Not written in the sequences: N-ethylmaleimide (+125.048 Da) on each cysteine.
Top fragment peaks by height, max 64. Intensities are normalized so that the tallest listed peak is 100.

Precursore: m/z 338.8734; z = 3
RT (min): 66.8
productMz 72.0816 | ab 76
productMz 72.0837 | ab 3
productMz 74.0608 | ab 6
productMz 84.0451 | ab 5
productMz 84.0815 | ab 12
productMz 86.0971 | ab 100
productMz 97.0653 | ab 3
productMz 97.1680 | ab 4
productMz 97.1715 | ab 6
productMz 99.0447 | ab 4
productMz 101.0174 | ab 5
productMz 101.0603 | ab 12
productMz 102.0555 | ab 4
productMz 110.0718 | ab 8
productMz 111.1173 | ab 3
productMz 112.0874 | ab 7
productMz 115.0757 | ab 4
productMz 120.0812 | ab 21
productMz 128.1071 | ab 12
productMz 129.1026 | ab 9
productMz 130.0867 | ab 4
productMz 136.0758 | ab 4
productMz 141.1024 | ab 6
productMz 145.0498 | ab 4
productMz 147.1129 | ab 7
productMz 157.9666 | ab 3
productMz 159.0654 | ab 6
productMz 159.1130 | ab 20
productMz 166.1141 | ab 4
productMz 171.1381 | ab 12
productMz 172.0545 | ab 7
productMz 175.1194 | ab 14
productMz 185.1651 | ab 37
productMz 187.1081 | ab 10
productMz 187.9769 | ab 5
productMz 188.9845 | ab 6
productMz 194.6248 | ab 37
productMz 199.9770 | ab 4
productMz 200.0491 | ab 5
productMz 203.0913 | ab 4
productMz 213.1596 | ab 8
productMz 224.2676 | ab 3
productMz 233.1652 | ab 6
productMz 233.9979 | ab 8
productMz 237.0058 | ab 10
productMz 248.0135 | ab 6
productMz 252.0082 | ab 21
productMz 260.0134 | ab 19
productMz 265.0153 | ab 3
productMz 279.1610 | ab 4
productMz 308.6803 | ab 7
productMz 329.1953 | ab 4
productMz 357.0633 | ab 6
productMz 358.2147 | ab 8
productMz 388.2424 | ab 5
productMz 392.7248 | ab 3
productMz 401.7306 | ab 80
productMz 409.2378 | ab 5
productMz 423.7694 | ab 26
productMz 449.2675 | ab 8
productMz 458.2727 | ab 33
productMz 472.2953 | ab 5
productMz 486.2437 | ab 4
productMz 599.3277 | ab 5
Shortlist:
* VLSVIDGRR 99%
Modified residues: none
Elemental formula: C43H79N15O13
Precursor mass error: +0.2 ppm
Explained intensity: 59%
Source protein: Dishevelled associated activator of morphogenesis, isoform D (DAAM, M9MSM5)
Location: 1028-1036
Taxon: Drosophila melanogaster
Residues whose order the peaks leave open: I5-D6
Fragment assignments:
productMz 72.0816 | ab 76 | label imm. V
productMz 72.0837 | ab 3 | label unknown
productMz 74.0608 | ab 6 | label unknown
productMz 84.0451 | ab 5 | label unknown
productMz 84.0815 | ab 12 | label unknown
productMz 86.0971 | ab 100 | label imm. L/I
productMz 97.0653 | ab 3 | label unknown
productMz 97.1680 | ab 4 | label unknown
productMz 97.1715 | ab 6 | label unknown
productMz 99.0447 | ab 4 | label unknown
productMz 101.0174 | ab 5 | label unknown
productMz 101.0603 | ab 12 | label unknown
productMz 102.0555 | ab 4 | label unknown
productMz 110.0718 | ab 8 | label unknown
productMz 111.1173 | ab 3 | label unknown
productMz 112.0874 | ab 7 | label imm. R-17
productMz 115.0757 | ab 4 | label unknown
productMz 120.0812 | ab 21 | label unknown
productMz 128.1071 | ab 12 | label unknown
productMz 129.1026 | ab 9 | label unknown
productMz 130.0867 | ab 4 | label unknown
productMz 136.0758 | ab 4 | label unknown
productMz 141.1024 | ab 6 | label unknown
productMz 145.0498 | ab 4 | label unknown
productMz 147.1129 | ab 7 | label unknown
productMz 157.9666 | ab 3 | label unknown
productMz 159.0654 | ab 6 | label unknown
productMz 159.1130 | ab 20 | label internal-SV-28
productMz 166.1141 | ab 4 | label y2^2+
productMz 171.1381 | ab 12 | label unknown
productMz 172.0545 | ab 7 | label unknown
productMz 175.1194 | ab 14 | label y1
productMz 185.1651 | ab 37 | label a2
productMz 187.1081 | ab 10 | label internal-SV
productMz 187.9769 | ab 5 | label unknown
productMz 188.9845 | ab 6 | label unknown
productMz 194.6248 | ab 37 | label y3^2+
productMz 199.9770 | ab 4 | label unknown
productMz 200.0491 | ab 5 | label unknown
productMz 203.0913 | ab 4 | label unknown
productMz 213.1596 | ab 8 | label b2
productMz 224.2676 | ab 3 | label unknown
productMz 233.1652 | ab 6 | label unknown
productMz 233.9979 | ab 8 | label unknown
productMz 237.0058 | ab 10 | label unknown
productMz 248.0135 | ab 6 | label unknown
productMz 252.0082 | ab 21 | label unknown
productMz 260.0134 | ab 19 | label unknown
productMz 265.0153 | ab 3 | label unknown
productMz 279.1610 | ab 4 | label unknown
productMz 308.6803 | ab 7 | label y5^2+
productMz 329.1953 | ab 4 | label unknown
productMz 357.0633 | ab 6 | label unknown
productMz 358.2147 | ab 8 | label y6^2+
productMz 388.2424 | ab 5 | label y3
productMz 392.7248 | ab 3 | label y7-18^2+
productMz 401.7306 | ab 80 | label y7^2+
productMz 409.2378 | ab 5 | label unknown
productMz 423.7694 | ab 26 | label unknown
productMz 449.2675 | ab 8 | label y8-18^2+
productMz 458.2727 | ab 33 | label y8^2+
productMz 472.2953 | ab 5 | label unknown
productMz 486.2437 | ab 4 | label y4-17
productMz 599.3277 | ab 5 | label y5-17

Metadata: The sample comes from Drosophila melanogaster. Digestion of the proteins employed trypsin. Recorded with HCD fragmentation (instrument: Q Exactive Plus).